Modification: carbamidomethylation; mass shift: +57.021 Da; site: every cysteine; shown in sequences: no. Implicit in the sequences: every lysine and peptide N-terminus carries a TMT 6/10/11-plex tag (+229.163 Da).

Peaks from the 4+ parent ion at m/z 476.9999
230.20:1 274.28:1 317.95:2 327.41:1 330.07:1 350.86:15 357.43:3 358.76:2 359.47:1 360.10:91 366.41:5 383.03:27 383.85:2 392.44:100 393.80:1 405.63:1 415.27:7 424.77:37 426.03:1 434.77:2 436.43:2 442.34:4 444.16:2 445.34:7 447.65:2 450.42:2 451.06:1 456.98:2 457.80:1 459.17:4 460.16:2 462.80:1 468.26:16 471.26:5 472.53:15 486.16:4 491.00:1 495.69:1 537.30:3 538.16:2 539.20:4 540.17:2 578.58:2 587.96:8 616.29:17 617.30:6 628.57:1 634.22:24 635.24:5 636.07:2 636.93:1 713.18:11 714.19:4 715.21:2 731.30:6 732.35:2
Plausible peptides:
- SGSHREPPPPPSSSTR: 98%
Molecular formula: C77[13C]4H130N25[15N]O27
Theoretical neutral mass: 1903.9703 Da
Share of listed intensity explained: 68%
Cleavages seen: 4 of 15
Protein: Inositol polyphosphate 5-phosphatase OCRL (Ocrl, Q6NVF0)
Precursor neutral mass: 1903.970 Da
Order taken from the database: S1-P8, S12-R16
Ion assignments: 392.44: b9 3+, 360.10: b8 3+, 424.77: b10 3+, 634.22: y6, 616.29: y6-H2O, 472.53: precursor-H2O 4+, 713.18: y7-H2O, 587.96: b9 2+, 731.30: y7, 635.24: y6 iso1, 539.20: b8 2+, 714.19: y7-H2O iso1, 537.30: y5, 732.35: y7 iso1

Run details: Source organism: Mus musculus. The proteins had been digested by trypsin. Frag. method: CID. The fragment scans are low resolution (about ±0.5 m/z).